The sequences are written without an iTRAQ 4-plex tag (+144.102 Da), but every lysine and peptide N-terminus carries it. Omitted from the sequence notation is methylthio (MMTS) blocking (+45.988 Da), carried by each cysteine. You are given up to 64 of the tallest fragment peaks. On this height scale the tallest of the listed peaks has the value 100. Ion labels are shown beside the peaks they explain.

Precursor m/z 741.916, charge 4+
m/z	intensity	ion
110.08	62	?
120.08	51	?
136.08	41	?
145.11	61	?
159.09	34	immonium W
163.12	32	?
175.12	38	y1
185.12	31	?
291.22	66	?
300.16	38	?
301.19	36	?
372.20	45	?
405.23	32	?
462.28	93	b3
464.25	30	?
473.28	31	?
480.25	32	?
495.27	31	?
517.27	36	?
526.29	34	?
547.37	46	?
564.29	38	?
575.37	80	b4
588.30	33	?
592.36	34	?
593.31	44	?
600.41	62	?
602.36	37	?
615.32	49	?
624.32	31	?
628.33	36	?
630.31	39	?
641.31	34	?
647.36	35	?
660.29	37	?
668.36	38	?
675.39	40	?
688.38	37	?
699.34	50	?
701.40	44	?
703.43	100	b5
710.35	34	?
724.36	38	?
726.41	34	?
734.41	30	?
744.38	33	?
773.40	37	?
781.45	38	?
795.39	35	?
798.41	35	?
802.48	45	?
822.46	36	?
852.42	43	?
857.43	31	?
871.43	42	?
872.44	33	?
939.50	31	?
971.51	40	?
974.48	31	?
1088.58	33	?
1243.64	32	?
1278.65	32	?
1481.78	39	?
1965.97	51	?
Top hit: IFGLQVPVGQWLEQDKGLTHAALR - low

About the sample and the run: The sample comes from Acidithiobacillus ferrooxidans ATCC 53993. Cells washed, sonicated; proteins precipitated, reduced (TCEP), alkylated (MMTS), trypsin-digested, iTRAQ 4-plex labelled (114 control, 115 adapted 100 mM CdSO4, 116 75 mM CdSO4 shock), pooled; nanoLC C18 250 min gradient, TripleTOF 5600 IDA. Protease for the digest: trypsin. Spectrometer: TripleTOF 5600.